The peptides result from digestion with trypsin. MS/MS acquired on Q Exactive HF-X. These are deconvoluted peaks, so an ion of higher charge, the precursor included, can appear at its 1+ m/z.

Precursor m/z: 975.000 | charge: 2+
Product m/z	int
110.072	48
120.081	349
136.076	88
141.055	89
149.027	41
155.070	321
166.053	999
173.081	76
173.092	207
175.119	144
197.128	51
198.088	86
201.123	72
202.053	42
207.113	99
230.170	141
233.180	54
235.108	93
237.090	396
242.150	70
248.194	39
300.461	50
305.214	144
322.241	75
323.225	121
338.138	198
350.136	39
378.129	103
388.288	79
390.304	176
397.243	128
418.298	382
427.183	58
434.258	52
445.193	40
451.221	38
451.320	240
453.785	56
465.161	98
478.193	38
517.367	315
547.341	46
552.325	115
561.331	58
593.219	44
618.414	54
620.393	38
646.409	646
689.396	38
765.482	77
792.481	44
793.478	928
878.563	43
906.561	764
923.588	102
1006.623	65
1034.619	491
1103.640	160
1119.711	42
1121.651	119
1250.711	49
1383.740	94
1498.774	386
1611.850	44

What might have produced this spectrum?
(+304.21)-IVEFLQSFDDITAM(+15.99), probability 99%

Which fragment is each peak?
- immonium F, 120.081
- y1, 166.053
- y2-CH4SO, 173.092
- internal-SF-CO, 207.113
- internal-SF, 235.108
- y2, 237.090
- internal-LQ, 242.150
- tag ion, 305.214
- y3, 338.138
- internal-SFD, 350.136
- internal-FDD, 378.129
- a1, 390.304
- b1, 418.298
- internal-DDIT, 445.193
- y4, 451.221
- internal-SFDD, 465.161
- internal-QSFD, 478.193
- b2, 517.367
- a3, 618.414
- b3, 646.409
- a4, 765.482
- b4, 793.478
- a5, 878.563
- b5, 906.561
- a6, 1006.623
- b6, 1034.619
- b7-H2O, 1103.640
- b7, 1121.651
- b8-H2O, 1250.711
- b9, 1383.740
- b10, 1498.774
- b11, 1611.850

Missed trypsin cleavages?
No missed sites.

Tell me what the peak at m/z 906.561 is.
m/z 906.561, ion b5, the first 5 residues (IVEFL), charge 1+.

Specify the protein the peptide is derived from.
Calcium-transporting ATPase (ATP2A2, A0A9F2R1C7), residues 561 to 574.